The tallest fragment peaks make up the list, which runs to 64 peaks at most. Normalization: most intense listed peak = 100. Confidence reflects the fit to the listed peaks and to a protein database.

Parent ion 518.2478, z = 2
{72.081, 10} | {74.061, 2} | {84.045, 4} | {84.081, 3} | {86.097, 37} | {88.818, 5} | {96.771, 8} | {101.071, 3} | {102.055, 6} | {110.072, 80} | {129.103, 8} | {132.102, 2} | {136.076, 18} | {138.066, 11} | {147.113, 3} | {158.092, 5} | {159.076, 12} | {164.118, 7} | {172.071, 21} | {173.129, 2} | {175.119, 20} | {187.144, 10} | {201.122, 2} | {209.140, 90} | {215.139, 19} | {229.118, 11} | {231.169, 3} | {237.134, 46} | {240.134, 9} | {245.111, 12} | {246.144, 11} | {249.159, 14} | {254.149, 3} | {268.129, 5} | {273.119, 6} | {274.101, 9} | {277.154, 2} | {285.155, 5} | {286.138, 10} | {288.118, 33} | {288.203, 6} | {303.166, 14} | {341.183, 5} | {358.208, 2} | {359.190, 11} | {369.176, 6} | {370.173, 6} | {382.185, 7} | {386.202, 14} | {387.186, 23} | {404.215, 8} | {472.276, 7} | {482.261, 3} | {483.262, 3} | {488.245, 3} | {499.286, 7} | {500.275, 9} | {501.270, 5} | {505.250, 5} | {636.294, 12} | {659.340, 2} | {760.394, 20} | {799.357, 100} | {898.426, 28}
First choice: HVYMC[+57.0215]GLR (confidence 0.99)
Calculated mass: 1034.4790 Da; Share of listed intensity explained: 53%; Backbone bonds with an ion: 6 of 7; Observed mass: 1034.481 Da; Cleavage: one end was not made by the enzyme; Residues the ladder does not order: C5-G6
Fragment annotation: Imm-V at 72.081, Imm-L/I at 86.097, Imm-H at 110.072, Imm-Y at 136.076, y1-NH3 at 158.092, y1 at 175.119, a2 at 209.140, b2 at 237.134, y2 at 288.203, b3-H2O at 382.185, y4 at 505.250, y5 at 636.294, y6 at 799.357, y7 at 898.426

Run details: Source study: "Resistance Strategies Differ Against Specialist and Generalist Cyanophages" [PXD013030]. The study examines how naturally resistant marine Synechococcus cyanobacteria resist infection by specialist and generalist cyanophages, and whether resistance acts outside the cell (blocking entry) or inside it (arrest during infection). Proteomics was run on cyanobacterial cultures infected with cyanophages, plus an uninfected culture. The protease used was trypsin. MS/MS on Q Exactive, fragmentation by HCD.